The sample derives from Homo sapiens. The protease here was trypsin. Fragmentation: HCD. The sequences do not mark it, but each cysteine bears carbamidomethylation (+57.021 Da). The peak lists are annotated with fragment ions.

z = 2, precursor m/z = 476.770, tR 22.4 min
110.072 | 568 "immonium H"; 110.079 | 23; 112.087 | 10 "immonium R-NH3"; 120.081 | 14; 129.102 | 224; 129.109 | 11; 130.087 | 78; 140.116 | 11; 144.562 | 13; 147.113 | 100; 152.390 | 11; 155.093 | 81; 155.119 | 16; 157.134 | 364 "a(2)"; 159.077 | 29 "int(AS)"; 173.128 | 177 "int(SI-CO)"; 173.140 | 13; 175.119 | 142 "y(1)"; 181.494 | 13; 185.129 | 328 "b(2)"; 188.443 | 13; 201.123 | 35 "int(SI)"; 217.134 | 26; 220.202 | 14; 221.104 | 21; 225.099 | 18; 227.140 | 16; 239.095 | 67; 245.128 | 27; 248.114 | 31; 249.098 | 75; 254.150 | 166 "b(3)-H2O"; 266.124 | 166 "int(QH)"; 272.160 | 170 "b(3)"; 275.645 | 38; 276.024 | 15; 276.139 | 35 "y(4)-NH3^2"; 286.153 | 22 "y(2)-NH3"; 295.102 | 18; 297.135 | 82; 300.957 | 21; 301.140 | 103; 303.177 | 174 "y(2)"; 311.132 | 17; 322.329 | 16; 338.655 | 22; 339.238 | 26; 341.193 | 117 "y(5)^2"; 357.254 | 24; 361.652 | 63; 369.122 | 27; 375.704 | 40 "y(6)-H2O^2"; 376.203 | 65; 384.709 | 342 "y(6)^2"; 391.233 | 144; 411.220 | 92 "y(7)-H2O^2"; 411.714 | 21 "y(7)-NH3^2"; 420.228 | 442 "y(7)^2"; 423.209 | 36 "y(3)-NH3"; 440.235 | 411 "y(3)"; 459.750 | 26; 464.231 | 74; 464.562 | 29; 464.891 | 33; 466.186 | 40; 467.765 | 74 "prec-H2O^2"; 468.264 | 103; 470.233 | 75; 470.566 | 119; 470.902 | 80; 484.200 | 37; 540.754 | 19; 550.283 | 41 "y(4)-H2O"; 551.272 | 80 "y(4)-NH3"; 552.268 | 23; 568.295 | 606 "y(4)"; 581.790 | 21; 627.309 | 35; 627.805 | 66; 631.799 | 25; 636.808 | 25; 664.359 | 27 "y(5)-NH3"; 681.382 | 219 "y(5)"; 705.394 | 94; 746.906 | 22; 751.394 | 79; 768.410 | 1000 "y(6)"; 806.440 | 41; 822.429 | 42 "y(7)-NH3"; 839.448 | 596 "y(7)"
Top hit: IASIQHQR
Assignment confidence: 0.99
Next best: none found
Modifications: none | Molecular formula: C40H69N15O12 | Monoisotopic mass: 951.5250 Da | Matched intensity: 71% | Taxon: Homo sapiens | Measured neutral mass: 951.525 Da | Residues whose order the peaks leave open: none